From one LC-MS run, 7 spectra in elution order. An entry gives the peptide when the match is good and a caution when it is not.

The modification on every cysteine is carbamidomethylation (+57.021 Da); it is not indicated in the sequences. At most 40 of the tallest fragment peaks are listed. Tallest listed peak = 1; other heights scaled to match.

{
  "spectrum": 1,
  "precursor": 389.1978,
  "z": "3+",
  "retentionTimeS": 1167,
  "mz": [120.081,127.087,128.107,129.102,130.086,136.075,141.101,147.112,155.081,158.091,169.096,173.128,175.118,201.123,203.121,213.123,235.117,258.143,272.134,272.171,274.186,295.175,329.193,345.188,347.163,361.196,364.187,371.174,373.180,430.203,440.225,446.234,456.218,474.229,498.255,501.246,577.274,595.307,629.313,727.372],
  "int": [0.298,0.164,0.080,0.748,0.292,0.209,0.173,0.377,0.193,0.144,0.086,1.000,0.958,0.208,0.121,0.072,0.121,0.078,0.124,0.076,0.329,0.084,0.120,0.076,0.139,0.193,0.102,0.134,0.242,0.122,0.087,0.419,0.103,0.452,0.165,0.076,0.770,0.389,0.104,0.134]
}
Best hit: RSETPPHWR
Certainty: near certain
Modifications: none
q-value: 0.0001
Ion assignments: 158.09 (y1-NH3); 175.12 (y1); 345.19 (a3); 361.20 (y2); 373.18 (b3); 446.23 (a4); 456.22 (b4-H2O); 474.23 (b4); 498.26 (y3); 595.31 (y4)

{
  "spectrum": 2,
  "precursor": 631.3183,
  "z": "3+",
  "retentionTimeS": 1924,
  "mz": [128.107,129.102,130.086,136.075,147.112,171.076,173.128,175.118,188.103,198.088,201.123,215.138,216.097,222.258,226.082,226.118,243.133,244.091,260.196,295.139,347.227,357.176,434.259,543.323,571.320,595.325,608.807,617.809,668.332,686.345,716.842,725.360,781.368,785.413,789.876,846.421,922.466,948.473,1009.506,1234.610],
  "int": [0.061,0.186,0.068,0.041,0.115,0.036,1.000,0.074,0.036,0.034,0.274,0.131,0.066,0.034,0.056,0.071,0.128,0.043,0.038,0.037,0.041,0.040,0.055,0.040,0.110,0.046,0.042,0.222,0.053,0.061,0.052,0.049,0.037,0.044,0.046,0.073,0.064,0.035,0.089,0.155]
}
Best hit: SILENTPQSHVDHSSLK
Certainty: near certain
Modifications: none
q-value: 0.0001
Ion assignments: 129.10 (y1-H2O); 130.09 (y1-NH3); 147.11 (y1); 173.13 (a2); 188.10 (int(NT-CO)); 198.09 (int(NT-H2O)); 201.12 (b2); 215.14 (int(LE-CO)); 216.10 (int(NT)); 226.08 (int(EN-H2O)); 226.12 (int(PQ)); 243.13 (int(LE)); 244.09 (int(EN)); 260.20 (y2); 347.23 (y3); 357.18 (int(LEN)); 434.26 (y4); 571.32 (y5); 608.81 (y11-H2O^2); 617.81 (y11^2); 668.33 (y12^2); 686.35 (y6); 716.84 (y13-NH3^2); 725.36 (y13^2); 781.37 (y14-NH3^2); 785.41 (y7); 789.88 (y14^2); 846.42 (y15^2); 922.47 (y8); 1009.51 (y9); 1234.61 (y11)

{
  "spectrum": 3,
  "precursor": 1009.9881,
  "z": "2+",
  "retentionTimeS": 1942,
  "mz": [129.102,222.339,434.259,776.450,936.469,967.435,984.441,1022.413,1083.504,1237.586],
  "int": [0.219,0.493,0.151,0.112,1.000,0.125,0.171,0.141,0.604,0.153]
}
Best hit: ASTSLANHSDVPNQYSTVK
Certainty: toss-up
Ion assignments: 129.10 (y1-H2O); 434.26 (y4); 936.47 (y8); 984.44 (b10); 1083.50 (b11); 1237.59 (y11)

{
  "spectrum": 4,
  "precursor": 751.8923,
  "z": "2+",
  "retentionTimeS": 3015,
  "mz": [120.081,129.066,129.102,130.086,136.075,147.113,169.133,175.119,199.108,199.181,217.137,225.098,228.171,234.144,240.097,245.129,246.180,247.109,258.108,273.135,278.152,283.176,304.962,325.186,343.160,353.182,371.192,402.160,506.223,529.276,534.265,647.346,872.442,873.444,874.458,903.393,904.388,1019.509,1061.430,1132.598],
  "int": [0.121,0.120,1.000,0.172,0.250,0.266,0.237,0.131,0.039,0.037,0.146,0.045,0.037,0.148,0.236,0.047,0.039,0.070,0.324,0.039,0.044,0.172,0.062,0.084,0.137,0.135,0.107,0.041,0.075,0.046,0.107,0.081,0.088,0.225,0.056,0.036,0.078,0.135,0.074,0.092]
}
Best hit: EQLLFSHETALSK
Certainty: near certain
Modifications: none
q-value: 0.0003
Ion assignments: 120.08 (Imm-F); 129.10 (y1-H2O); 130.09 (y1-NH3); 147.11 (y1); 234.14 (y2); 240.10 (b2-H2O); 258.11 (b2); 353.18 (b3-H2O); 371.19 (b3); 534.27 (b9-H2O^2); 872.44 (y8); 1019.51 (y9); 1132.60 (y10)

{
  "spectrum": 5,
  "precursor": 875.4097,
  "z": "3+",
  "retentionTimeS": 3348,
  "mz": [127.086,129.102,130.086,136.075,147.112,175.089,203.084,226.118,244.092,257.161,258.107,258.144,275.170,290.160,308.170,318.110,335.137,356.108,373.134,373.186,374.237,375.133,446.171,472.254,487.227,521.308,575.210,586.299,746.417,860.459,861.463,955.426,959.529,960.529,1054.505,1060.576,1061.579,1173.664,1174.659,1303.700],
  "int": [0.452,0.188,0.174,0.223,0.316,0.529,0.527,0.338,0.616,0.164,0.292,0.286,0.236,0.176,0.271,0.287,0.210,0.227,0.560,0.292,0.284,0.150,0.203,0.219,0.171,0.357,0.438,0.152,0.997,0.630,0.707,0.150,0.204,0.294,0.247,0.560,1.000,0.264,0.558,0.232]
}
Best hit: AVHTVDFTADNYHVVSGADDYTVK
Certainty: toss-up
Ion assignments: 129.10 (y1-H2O); 130.09 (y1-NH3); 136.08 (Imm-Y); 147.11 (y1); 290.16 (b3-H2O); 308.17 (b3); 955.43 (y9); 1054.51 (y10)
Likely co-fragmented peptide: AMDQEITVNPQFVQK (2+, m/z 874.43): 203.08 (b2); 275.17 (y2); 318.11 (b3); 374.24 (y3); 446.17 (b4); 521.31 (y4); 575.21 (b5); 746.42 (y6); 860.46 (y7); 959.53 (y8); 1060.58 (y9); 1173.66 (y10)

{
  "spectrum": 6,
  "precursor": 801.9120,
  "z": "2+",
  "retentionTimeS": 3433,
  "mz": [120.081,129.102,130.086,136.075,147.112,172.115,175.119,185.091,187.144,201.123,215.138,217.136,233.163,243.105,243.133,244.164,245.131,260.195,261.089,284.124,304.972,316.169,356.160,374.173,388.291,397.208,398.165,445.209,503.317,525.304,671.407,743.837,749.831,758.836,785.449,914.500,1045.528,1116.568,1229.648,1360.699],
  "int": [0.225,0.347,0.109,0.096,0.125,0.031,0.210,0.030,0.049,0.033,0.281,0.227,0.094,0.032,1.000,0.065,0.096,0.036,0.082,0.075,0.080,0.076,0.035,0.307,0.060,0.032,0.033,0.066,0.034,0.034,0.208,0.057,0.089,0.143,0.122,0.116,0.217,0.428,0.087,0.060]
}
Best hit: LEMIAMENPADLKK
Certainty: near certain
Modifications: none
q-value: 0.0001
Ion assignments: 129.10 (y1-H2O); 130.09 (y1-NH3); 147.11 (y1); 215.14 (a2); 217.14 (int(MI-CO)); 243.13 (b2); 245.13 (int(MI)); 261.09 (int(EM)); 284.12 (int(PAD)); 316.17 (int(MIA)); 356.16 (b3-H2O); 374.17 (b3); 388.29 (y3); 397.21 (int(PADL)); 398.17 (int(NPAD)); 445.21 (int(EMIA)); 503.32 (y4); 525.30 (int(PADLK)); 671.41 (y6); 785.45 (y7); 1045.53 (y9); 1116.57 (y10); 1229.65 (y11); 1360.70 (y12)

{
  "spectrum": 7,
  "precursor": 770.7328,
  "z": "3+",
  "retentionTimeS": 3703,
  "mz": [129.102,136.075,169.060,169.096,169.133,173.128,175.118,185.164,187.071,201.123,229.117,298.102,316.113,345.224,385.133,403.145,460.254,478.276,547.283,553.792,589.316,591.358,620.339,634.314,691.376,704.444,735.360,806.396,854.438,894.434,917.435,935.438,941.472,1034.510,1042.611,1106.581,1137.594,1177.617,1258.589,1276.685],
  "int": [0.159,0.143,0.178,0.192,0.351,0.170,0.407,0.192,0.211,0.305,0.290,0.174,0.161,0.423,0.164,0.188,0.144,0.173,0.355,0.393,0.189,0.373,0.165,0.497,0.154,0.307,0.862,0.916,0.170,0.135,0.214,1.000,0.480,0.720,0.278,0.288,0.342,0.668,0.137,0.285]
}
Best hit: LVQHILGTEDAVVEATSSDAVR
Certainty: near certain
Modifications: none
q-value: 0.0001
Ion assignments: 175.12 (y1); 185.16 (a2); 201.12 (int(VE-CO)); 229.12 (int(VE)); 345.22 (y3); 460.25 (y4); 478.28 (b4); 547.28 (y5); 553.79 (b10^2); 589.32 (b11^2); 591.36 (b5); 634.31 (y6); 704.44 (b6); 735.36 (y7); 806.40 (y8); 917.44 (y9-H2O); 935.44 (y9); 1034.51 (y10); 1106.58 (b10); 1177.62 (b11); 1276.69 (b12)
Likely co-fragmented peptide: EGESPVSYAGMLATK (2+, m/z 770.37): 187.07 (b2); 316.11 (b3); 403.15 (b4); 620.34 (y6); 691.38 (y7); 854.44 (y8); 941.47 (y9); 1137.59 (y11)

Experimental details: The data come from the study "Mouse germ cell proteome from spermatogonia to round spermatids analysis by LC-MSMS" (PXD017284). The sample was prepared from Mus musculus. Sample conditions: material: male germ cells; fraction: fraction 2. The enzyme used for digestion was trypsin. Instrument: Q Exactive HF, HCD.